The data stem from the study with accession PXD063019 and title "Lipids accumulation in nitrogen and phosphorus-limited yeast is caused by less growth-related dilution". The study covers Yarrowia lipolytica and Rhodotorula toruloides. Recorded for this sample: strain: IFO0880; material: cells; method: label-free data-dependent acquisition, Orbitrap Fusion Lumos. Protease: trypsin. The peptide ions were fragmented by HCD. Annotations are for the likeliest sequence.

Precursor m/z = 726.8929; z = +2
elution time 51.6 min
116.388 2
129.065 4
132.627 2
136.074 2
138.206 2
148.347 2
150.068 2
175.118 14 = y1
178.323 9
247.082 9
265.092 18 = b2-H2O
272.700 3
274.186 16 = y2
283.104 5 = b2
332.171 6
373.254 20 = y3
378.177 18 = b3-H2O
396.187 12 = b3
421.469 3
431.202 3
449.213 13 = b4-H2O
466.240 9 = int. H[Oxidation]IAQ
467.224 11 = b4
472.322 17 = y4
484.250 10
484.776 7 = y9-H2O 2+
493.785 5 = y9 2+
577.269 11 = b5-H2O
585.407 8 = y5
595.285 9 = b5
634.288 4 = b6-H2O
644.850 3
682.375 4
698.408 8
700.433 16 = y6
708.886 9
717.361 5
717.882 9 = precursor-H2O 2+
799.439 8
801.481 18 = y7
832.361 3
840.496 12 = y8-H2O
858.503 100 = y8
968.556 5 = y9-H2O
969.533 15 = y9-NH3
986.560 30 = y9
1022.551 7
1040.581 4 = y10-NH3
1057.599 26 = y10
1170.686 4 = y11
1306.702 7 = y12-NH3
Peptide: EH[Oxidation]IAQGTDIVVVR - 75%